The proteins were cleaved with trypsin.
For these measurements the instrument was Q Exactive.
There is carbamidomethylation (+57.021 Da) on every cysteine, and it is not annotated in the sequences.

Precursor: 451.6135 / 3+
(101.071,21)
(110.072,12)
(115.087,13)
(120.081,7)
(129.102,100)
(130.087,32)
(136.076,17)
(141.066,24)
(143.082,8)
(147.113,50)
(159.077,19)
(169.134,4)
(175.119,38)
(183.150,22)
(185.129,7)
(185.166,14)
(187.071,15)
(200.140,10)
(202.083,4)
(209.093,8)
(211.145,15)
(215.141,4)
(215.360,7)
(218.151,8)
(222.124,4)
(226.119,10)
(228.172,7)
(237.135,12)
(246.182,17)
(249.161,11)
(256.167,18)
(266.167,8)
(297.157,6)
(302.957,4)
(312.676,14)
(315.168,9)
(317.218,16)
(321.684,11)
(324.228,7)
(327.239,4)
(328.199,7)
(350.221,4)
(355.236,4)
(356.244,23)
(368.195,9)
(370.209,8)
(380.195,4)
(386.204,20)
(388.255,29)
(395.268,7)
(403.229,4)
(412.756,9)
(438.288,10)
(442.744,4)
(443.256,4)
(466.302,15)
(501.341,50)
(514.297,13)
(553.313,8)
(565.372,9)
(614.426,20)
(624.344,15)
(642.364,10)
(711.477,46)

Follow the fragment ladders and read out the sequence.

Precursor record: m/z 451.6135 | charge 3+ | neutral mass 1351.819 Da.

Series: y; read from: C-terminus; start: water plus a proton (19.018):
y1 147.113: +128.095 = K
y2 246.182: +99.069 = V
y3 317.218: +71.036 = A
y4 388.255: +71.037 = A
y5 501.341: +113.086 = L/I
y6 614.426: +113.085 = L/I
y7 711.477: +97.051 = P
Delta mass, final y ion to intact peptide (MH+): 641.35 = unidentified residues

Take a proton (1.007) as the start and read the b series from the N-terminus:
b(n) 187.071: +186.064 = perhaps W, or A + D, or E + G (order unknown)
b(n) 315.168: +128.097 = K
b(n) 386.204: +71.036 = A
b(n) 514.297: +128.093 = K
b(n) 642.364: +128.067 = Q

The steps fix [186.064 Da]KAKQPLLAAVK, where a mass stands for residues that they leave open. Read L as L or I.

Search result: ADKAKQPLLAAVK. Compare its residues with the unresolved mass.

186.064: AD, 186.064 by calculation
The peptide's calculated mass is 1351.819 Da.

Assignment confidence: 99%
Matched peaks:
ion	m/z
imm Q	101.071
AA-CO internal	115.087
y1-H2O	129.102
y1-NH3	130.087
AA internal	143.082
y1	147.113
a2	159.077
PL-CO internal	183.150
LA internal	185.129
b2	187.071
KA internal	200.140
PL internal	211.145
QP internal	226.119
y2-H2O	228.172
y2	246.182
LAA internal	256.167
b3-H2O	297.157
b6-H2O 2+	312.676
b3	315.168
y3	317.218
b6 2+	321.684
PLL internal	324.228
AKQ internal	328.199
LAAV internal	355.236
y7 2+	356.244
b4-H2O	368.195
b7 2+	370.209
b4	386.204
y4	388.255
PLLA internal	395.268
PLLAA internal	466.302
y5	501.341
b5	514.297
PLLAAV internal	565.372
y6	614.426
b6-H2O	624.344
b6	642.364
y7	711.477